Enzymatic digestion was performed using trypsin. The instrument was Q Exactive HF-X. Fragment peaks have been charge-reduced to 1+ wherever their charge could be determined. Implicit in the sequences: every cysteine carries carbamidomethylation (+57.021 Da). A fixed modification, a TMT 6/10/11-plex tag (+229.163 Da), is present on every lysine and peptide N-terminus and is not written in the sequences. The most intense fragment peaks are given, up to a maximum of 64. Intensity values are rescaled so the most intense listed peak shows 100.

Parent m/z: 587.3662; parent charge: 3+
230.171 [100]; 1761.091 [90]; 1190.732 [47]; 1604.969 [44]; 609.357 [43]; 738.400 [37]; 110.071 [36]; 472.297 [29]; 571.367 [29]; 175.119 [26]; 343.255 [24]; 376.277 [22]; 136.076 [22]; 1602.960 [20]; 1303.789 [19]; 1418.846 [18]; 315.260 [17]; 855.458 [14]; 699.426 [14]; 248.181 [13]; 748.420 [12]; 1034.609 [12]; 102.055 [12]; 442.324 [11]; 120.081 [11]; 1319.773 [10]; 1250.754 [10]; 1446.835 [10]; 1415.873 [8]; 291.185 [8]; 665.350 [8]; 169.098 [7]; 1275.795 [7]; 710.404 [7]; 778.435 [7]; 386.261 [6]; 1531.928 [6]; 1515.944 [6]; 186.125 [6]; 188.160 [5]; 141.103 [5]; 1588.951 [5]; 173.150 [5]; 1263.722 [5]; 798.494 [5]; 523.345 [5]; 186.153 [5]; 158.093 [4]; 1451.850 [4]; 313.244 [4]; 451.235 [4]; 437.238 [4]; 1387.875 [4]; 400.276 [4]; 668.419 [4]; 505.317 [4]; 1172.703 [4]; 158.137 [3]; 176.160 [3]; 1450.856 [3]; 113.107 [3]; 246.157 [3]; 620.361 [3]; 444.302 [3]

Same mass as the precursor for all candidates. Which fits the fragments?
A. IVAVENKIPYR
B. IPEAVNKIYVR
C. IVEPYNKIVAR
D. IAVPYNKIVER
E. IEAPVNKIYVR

IVEPYNKIVAR, candidate C.

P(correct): 99%
Peak labels: y(1) = 175.12, y(2) = 246.16, b(1) = 343.26, b(2) = 442.32, b(3) = 571.37, b(4) = 668.42, b(8) = 1415.87, y(1)-NH3 = 158.09, y(8)-NH3 = 1172.70, a(1) = 315.26, a(8) = 1387.88, imm E = 102.06, imm Y = 136.08, whole tag = 230.17